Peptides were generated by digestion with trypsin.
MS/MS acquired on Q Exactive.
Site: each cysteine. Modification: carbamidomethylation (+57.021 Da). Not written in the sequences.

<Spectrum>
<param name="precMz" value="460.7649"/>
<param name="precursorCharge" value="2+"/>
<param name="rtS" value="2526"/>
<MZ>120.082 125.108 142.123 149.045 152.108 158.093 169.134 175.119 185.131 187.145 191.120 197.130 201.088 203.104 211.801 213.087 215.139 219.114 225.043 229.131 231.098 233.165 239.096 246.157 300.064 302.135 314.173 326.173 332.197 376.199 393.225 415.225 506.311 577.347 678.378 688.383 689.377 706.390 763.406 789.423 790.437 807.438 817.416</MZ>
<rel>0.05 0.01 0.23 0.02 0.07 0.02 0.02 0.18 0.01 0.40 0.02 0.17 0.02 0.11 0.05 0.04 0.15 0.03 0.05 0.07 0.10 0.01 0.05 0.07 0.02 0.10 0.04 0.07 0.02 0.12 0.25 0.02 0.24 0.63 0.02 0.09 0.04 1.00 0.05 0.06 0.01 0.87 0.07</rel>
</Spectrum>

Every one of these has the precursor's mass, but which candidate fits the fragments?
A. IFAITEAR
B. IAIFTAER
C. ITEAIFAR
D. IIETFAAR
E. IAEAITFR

Selected: C, ITEAIFAR. The number of matched b and y ions is 4 for A, 3 for B, 8 for C, 3 for D and 4 for E.

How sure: 0.99
Annotation: imm(F) = 120.082, y1-NH3 = 158.093, y1 = 175.119, int(AI) = 185.131, a2 = 187.145, int(FA-CO) = 191.120, b2-H2O = 197.130, int(EA) = 201.088, int(TE-CO) = 203.104, int(TE-H2O) = 213.087, b2 = 215.139, int(FA) = 219.114, y2-NH3 = 229.131, int(TE) = 231.098, y2 = 246.157, int(TEA) = 302.135, int(EAI) = 314.173, b3-H2O = 326.173, int(AIF) = 332.197, y3-NH3 = 376.199, y3 = 393.225, y4 = 506.311, y5 = 577.347, y6-H2O = 688.383, y6 = 706.390, y7-H2O = 789.423, y7 = 807.438